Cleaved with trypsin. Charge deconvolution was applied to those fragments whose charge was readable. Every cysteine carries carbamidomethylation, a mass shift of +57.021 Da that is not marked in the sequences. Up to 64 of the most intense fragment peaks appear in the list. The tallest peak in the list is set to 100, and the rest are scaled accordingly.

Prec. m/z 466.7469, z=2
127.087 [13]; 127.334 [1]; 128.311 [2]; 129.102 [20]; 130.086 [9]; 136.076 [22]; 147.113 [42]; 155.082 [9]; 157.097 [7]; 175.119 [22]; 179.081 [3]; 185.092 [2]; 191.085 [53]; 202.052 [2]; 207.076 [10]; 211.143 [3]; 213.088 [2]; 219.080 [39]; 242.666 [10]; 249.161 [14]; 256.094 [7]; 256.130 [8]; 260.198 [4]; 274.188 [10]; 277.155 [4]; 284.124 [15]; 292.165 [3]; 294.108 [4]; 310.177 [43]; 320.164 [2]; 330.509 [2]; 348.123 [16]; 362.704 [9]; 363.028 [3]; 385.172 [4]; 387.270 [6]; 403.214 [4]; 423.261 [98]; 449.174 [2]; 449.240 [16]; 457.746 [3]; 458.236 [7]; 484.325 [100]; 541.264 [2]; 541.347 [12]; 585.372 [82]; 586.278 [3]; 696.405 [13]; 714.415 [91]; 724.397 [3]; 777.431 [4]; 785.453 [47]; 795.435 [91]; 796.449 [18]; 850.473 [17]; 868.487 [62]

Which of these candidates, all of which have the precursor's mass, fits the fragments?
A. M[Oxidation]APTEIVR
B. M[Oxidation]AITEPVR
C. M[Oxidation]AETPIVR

Result: C, M[Oxidation]AETPIVR. Matched b and y ions by option: 6 for A, 5 for B and 11 for C.

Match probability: 0.99
Matched peaks:
* 155.082 = b2-CH4SO
* 175.119 = y1
* 191.085 = a2
* 211.143 = internal PI
* 219.080 = b2
* 242.666 = y4++
* 274.188 = y2
* 284.124 = b3-CH4SO
* 348.123 = b3
* 385.172 = b4-CH4SO
* 387.270 = y3
* 449.174 = b4
* 457.746 = parent-H2O++
* 458.236 = parent-NH3++
* 484.325 = y4
* 585.372 = y5
* 696.405 = y6-H2O
* 714.415 = y6
* 785.453 = y7